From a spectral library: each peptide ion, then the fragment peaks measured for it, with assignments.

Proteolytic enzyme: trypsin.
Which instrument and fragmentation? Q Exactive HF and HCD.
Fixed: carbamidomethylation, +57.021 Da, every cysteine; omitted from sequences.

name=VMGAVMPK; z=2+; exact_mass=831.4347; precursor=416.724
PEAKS
102.055	3.62
102.092	2.91
104.053	11.36 (immonium M)
110.097	3.51
114.092	10.93
120.081	17.31
129.102	30.10 (y1-H2O)
130.087	19.85 (y1-NH3)
136.076	8.68
147.113	29.34 (y1)
155.118	96.83
159.098	3.17
159.113	94.86
175.119	23.47
183.113	6.79
187.108	10.95
191.117	2.54
201.123	6.26
203.121	92.52 (a2)
209.101	14.64
209.125	3.91
210.026	13.26
212.022	2.38
214.090	2.84
226.155	11.76 (y2-H2O)
228.134	31.63 (int(GAV))
231.117	12.86 (b2)
240.134	2.44
242.150	3.65
244.165	100.00 (y2)
258.144	12.08
260.106	3.91 (int(MGA))
260.197	2.26
276.155	7.89
283.176	2.19
288.137	2.49 (b3)
302.094	6.37
331.179	7.79 (a4)
345.713	10.39
359.174	14.56 (b4)
375.207	20.90 (y3)
399.230	2.93
414.219	2.51
441.329	13.04
474.279	3.07 (y4)
475.290	2.12
490.215	3.29
529.798	5.90
530.297	27.64
545.313	2.59 (y5)
585.296	7.97
602.254	2.64
602.333	93.43 (y6)
604.334	6.28
620.336	2.37
634.328	2.20
645.399	13.02
646.390	3.02
684.368	10.43
685.374	13.72
733.375	36.73 (y7)
756.441	2.95
783.440	6.76
784.445	12.83
END
Match confidence: 99%

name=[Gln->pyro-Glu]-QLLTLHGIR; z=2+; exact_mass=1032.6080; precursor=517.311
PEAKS
110.071	11.50 (immonium H)
120.082	7.29
126.326	7.38
143.118	8.06
175.119	9.32 (y1)
187.145	10.53 (int(LT-CO))
197.129	12.24 (a2)
215.139	13.78 (int(LT))
241.645	15.14 (y4++)
302.091	82.57
310.214	11.00 (a3)
328.492	7.34
338.208	13.13 (b3)
345.223	49.77 (y3)
421.244	40.69 (b4-H2O)
439.255	37.41 (b4)
482.282	100.00 (y4)
595.367	45.49 (y5)
696.411	41.36 (y6)
909.669	8.66
END
Match confidence: 99%

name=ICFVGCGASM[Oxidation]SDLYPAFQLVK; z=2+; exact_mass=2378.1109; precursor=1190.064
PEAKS
120.081	8.31 (immonium F)
130.086	2.27 (y1-NH3)
131.118	4.01
147.113	6.16 (y1)
246.125	4.00 (a2)
246.179	7.33 (y2)
257.095	3.95
274.122	42.87 (b2)
280.110	4.02 (int(CF-CO))
302.065	2.69
302.107	5.32
308.105	5.11 (int(CF))
330.181	18.47
346.116	1.98 (int(GCGA))
359.265	12.13 (y3)
407.174	9.36 (int(CFV))
421.190	52.10 (b3)
421.256	1.84
444.223	11.22 (int(PAFQ))
464.196	5.35 (int(CFVG))
470.300	1.61 (y4-NH3)
487.324	13.71 (y4)
492.265	8.26 (a4)
520.259	9.96 (b4)
549.280	3.73
557.312	7.61 (int(PAFQL))
577.279	4.36 (b5)
634.394	10.60 (y5)
656.381	6.98 (int(PAFQLV))
661.279	2.04
705.437	2.15 (y6)
709.317	1.62 (a6)
737.306	4.10 (b6)
752.283	5.36
766.319	1.64
802.482	100.00 (y7)
865.364	7.44 (b8)
895.328	2.33
930.441	3.97 (y17++)
934.391	2.24 (b9-H2O)
965.546	23.01 (y8)
970.962	1.75 (y18-H2O++)
979.970	1.86 (y18++)
1078.627	8.25 (y9)
1193.660	7.21 (y10)
1276.656	3.97
1277.652	4.98
1280.691	13.82 (y11)
1363.730	1.79 (y12-CH4SO)
1414.580	4.31 (b13)
1427.724	7.50 (y12)
1450.757	6.01 (y13-CH4SO)
1514.758	14.61 (y13)
1515.741	9.05
1516.773	1.89
1577.634	5.32 (b14)
1578.699	4.58
1585.780	2.40 (y14)
1642.810	8.99 (y15)
1795.859	4.39 (y17-CH4SO)
1802.828	5.20 (y16)
1803.867	2.14
1859.880	14.48 (y17)
1860.861	12.13
END
Match confidence: 99%

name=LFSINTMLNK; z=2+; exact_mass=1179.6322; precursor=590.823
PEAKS
120.081	87.16 (immonium F)
129.102	6.31 (y1-H2O)
147.113	3.22 (y1)
157.691	2.87
159.092	4.36
166.101	3.04
170.060	4.00
173.128	11.63
175.119	5.86
183.112	3.78
185.164	3.37
203.926	2.92
207.399	2.82
215.138	3.34
233.165	100.00 (a2)
261.158	51.17 (b2)
302.092	27.61
320.124	3.67
330.180	14.58 (b3-H2O)
348.193	5.97 (b3)
374.240	13.01 (y3)
391.158	3.64
431.122	6.33
474.204	3.46
492.208	4.29
505.272	4.83 (y4)
529.245	4.54
548.245	3.26
563.287	4.30
573.265	4.20
574.277	3.22
606.328	12.78 (y5)
634.313	3.45
642.654	3.23
720.372	26.59 (y6)
755.338	3.54
833.454	12.57 (y7)
920.488	69.92 (b8)
1067.561	5.96 (y9)
END
Match confidence: 99%